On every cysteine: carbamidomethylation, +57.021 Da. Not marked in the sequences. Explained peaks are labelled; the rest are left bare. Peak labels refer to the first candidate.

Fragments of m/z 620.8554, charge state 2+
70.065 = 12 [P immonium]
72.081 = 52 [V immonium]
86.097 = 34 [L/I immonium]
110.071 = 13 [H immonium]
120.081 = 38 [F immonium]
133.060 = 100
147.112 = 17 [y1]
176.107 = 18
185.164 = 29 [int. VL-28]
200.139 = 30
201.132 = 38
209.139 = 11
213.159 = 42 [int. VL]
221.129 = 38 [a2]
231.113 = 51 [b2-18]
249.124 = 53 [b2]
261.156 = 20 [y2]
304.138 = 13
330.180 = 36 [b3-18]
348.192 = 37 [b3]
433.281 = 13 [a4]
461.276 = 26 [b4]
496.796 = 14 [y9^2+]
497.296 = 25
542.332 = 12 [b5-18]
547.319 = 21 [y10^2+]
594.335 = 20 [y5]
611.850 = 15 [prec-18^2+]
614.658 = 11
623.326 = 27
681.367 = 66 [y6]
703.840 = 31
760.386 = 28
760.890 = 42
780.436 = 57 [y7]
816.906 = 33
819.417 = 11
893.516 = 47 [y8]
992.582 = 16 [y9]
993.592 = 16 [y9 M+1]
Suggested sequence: FTVLVSPHVNK
Estimated probability: 99%
Also possible: none found
Elemental formula: C58H93N15O15; Monoisotopic mass: 1239.6976 Da; Precursor mass error: -1.1 ppm; Matched intensity: 65%; Bonds covered: 8 of 10; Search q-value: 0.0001; Source protein: Small ribosomal subunit protein uS10 (rpsJ, A0A7L9GJV0); Protein's organism: Pseudomonas taiwanensis; Order not shown by the fragments: P7-V9

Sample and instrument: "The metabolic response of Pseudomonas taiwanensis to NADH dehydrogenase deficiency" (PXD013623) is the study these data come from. Source organism: Pseudomonas taiwanensis. Recorded for this sample: strain: VLB120; material: cells. Enzymatic digestion was performed using trypsin. Instrument for these spectra: 6550 iFunnel Q-TOF LC/MS.